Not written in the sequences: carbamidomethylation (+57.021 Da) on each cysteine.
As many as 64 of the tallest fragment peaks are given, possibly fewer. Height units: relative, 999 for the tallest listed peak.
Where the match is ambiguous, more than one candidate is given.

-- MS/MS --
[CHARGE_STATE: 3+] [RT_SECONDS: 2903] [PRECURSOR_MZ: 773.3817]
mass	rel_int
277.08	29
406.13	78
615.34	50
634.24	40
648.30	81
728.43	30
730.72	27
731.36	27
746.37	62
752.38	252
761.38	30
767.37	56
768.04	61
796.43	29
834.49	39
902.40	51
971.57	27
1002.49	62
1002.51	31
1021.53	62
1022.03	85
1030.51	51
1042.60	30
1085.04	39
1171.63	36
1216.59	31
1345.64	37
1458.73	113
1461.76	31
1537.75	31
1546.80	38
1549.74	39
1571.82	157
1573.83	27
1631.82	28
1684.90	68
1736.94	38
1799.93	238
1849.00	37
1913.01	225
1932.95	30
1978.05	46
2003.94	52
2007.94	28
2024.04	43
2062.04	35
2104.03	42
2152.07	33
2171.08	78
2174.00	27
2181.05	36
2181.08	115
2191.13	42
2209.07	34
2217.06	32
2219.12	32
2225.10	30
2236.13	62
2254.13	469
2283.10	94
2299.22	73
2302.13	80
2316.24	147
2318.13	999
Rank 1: M[Oxidation]EELDLILESVKHDM[Oxidation]DAAVK
Estimated confidence: high, 99%
Mods: oxidation on M1 and oxidation on M15
Elemental formula: C98H164N24O36S2
Explained intensity: 49%
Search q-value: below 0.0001
Protein match: Ribosome-recycling factor (frr, A0A3M7TGY0)
Protein positions: 1-20
Stretches of unproven order: S10-V11, H13-K20
Assignments:
| m/z | ion |
|---|---|
| 902.40 | y8+ |
| 1030.51 | y9+ |
| 1216.59 | y11+ |
| 1345.64 | y12+ |
| 1458.73 | y13+ |
| 1571.82 | y14+ |
| 1684.90 | y15+ |
| 1799.93 | y16+ |
| 1913.01 | y17+ |
| 1021.53 | y18++ |
| 2171.08 | y19+ |
| 277.08 | b2+ |
| 406.13 | b3+ |
| 634.24 | b5+ |
| 1849.00 | y17-CH4SO+ |
| 1978.05 | y18-CH4SO+ |
| 2024.04 | y18-H2O+ |
| 767.37 | precursor-H2O+++ |
| 2318.13 | precursor+ |
| 1022.03 | y18++ isotope |

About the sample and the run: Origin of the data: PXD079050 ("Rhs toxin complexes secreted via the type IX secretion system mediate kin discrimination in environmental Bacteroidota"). Sample source (organism): Chryseobacterium nematophagum. Recorded for this sample: material: culture supernatant (secreted proteins); time: overnight culture; extract: TCA precipitation. The enzyme used for digestion was trypsin. The instrument used was timsTOF HT.